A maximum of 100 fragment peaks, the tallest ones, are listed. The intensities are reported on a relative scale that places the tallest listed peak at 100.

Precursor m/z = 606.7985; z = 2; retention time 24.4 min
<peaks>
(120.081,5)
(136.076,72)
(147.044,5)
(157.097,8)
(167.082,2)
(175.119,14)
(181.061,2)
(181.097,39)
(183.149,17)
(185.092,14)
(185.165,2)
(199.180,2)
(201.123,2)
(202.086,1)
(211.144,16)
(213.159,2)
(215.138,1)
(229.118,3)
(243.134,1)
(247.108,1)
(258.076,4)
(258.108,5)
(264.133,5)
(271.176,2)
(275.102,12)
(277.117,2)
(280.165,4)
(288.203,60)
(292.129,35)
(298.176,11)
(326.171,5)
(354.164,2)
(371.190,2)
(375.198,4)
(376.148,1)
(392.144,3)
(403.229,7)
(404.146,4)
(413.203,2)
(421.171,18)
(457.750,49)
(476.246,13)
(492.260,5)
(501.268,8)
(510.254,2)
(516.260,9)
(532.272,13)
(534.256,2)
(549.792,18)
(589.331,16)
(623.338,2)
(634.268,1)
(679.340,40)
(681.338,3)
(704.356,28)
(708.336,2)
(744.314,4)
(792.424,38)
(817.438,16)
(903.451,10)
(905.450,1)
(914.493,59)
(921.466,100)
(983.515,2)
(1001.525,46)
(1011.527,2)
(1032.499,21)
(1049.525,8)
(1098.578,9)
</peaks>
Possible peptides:
  YQQ(deam)LFEDIR	very high, 99%
Modifications: deamidation on Q3
Chemical formula: C55H81N13O18
Calculated mass: 1211.5823 Da
Mass error: +0.2 ppm
Explained intensity: 53%
Protein match: DNA replication licensing factor MCM4 (MCM4, P33991)
Neutral mass: 1211.582 Da
Identified fragments:
- 175.119: y1 +R
- 288.203: y2 +I
- 403.229: y3 +D
- 532.272: y4 +E
- 679.340: y5 +F
- 792.424: y6 +L
- 921.466: y7 +Q(deam)
- 1049.525: y8 +Q
- 292.129: b2 +YQ
- 421.171: b3 +Q(deam)
- 534.256: b4 +L
- 271.176: y2-NH3
- 903.451: y7-H2O
- 1032.499: y8-NH3
- 516.260: y8-H2O++
- 275.102: b2-NH3
- 404.146: b3-NH3
- 264.133: a2
- 201.123: DI-CO internal
- 215.138: Q(deam)L-CO internal
- 229.118: DI internal
- 243.134: Q(deam)L internal
- 258.108: QQ(deam) internal
- 277.117: FE internal
- 371.190: QQ(deam)L internal
- 392.144: FED internal
- 120.081: imm F
- 136.076: imm Y
Likely co-fragmented peptide: LPSPLDITAER (2+), giving b2 211.144, b3 298.176, y3 375.198, y4 476.246, y5 589.331, b6 623.338, y6 704.356, y7 817.438, y8 914.493, y9 1001.525, y10 1098.578

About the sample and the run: Organism: Homo sapiens. Recorded for this sample: run type: fraction series; strain: HEK293; material: cells; fraction: 08. Proteins were proteolysed with trypsin. Tandem mass spectra were obtained by HCD.